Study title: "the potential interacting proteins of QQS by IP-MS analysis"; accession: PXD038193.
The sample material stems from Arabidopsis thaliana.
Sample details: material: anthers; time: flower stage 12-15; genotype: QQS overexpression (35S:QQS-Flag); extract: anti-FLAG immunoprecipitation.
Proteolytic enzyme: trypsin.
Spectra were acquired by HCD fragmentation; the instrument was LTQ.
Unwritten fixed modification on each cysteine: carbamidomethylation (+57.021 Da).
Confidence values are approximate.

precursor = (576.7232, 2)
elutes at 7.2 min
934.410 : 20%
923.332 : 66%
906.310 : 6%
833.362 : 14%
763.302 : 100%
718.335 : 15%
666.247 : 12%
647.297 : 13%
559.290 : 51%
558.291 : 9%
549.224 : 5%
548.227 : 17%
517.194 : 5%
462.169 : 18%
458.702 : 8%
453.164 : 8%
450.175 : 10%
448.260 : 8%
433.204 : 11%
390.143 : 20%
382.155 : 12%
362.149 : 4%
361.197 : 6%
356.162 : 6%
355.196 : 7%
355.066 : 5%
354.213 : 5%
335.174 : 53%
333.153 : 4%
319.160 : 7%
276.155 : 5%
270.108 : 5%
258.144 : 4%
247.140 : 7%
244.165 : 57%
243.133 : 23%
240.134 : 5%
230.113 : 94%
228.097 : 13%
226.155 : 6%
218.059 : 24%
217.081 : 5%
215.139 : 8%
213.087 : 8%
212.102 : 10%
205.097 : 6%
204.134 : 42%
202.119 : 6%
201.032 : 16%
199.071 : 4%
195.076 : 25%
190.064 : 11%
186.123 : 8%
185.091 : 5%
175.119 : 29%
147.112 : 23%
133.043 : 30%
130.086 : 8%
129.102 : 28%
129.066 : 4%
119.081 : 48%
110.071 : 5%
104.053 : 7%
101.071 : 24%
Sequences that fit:
  TQCPSECDR [almost certain]
Modifications: only the fixed ones | Molecular formula: C42H69N15O19S2 | Bonds covered: 5 of 8 | Species: Arabidopsis thaliana | Neutral mass: 1151.432 Da
Fragment matches: 175.119 = y1 +R, 450.175 = y3 +CD, 666.247 = y5 +SE, 763.302 = y6 +P, 382.155 = y6²⁺, 923.332 = y7 +C, 462.169 = y7²⁺, 230.113 = b2 +TQ, 390.143 = b3 +C, 906.310 = y7-NH3, 453.164 = y7-H2O²⁺, 517.194 = y8-H2O²⁺, 212.102 = b2-H2O, 213.087 = b2-NH3, 202.119 = a2, 362.149 = a3, 101.071 = imm(Q), 133.043 = imm(C(cam))